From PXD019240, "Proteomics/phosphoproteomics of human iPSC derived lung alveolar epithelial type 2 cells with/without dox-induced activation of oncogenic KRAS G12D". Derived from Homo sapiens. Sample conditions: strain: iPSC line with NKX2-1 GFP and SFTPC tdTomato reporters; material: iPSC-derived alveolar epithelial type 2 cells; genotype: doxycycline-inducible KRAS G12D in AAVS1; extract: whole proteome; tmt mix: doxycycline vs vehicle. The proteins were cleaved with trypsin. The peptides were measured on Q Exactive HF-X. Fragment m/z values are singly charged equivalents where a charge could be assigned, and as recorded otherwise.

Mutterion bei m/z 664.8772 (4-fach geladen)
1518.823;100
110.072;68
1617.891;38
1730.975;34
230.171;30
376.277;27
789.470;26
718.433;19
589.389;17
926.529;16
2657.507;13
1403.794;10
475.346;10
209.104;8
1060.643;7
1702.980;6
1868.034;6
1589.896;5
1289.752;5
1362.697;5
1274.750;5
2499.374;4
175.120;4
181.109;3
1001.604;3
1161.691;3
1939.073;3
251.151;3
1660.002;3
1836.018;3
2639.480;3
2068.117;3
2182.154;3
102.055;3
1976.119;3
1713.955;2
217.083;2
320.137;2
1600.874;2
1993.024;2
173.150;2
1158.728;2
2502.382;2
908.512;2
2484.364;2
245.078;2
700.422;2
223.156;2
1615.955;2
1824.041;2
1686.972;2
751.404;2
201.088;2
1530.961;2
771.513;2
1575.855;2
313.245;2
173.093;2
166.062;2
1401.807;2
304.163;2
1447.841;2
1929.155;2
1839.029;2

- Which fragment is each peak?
  b(9) = 1518.823, imm(H) = 110.072, b(10) = 1617.891, b(11) = 1730.975, whole tag = 230.171, y(1) = 376.277, y(5) = 789.470, y(4) = 718.433, y(3) = 589.389, y(6) = 926.529, b(8) = 1403.794, y(2) = 475.346, internal-HA = 209.104, b(5) = 1060.643, a(11) = 1702.980, b(12) = 1868.034, a(10) = 1589.896, b(7) = 1289.752, internal-HA-CO = 181.109, b(6) = 1161.691, b(13) = 1939.073, internal-LH = 251.151, b(14) = 2068.117, b(15) = 2182.154, imm(E) = 102.055, b(11)-NH3 = 1713.955, a(2) = 217.083, b(10)-NH3 = 1600.874, y(6)-H2O = 908.512, b(2) = 245.078, y(4)-H2O = 700.422, internal-LH-CO = 223.156, b(9)-NH3²⁺ = 751.404, internal-AE = 201.088, internal-AE-CO = 173.093

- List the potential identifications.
  DETK(tmt)K(tmt)TQNDVLHAENVK(tmt) [99%]

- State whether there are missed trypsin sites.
  2 (after K4 and K5).

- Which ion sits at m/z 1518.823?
  At m/z 1518.823: b(9), corresponding to the first 9 residues (DETKKTQND), charge 1+.

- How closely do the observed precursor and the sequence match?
  Referenced to the computed m/z of 664.8773, the error is -0.1 ppm.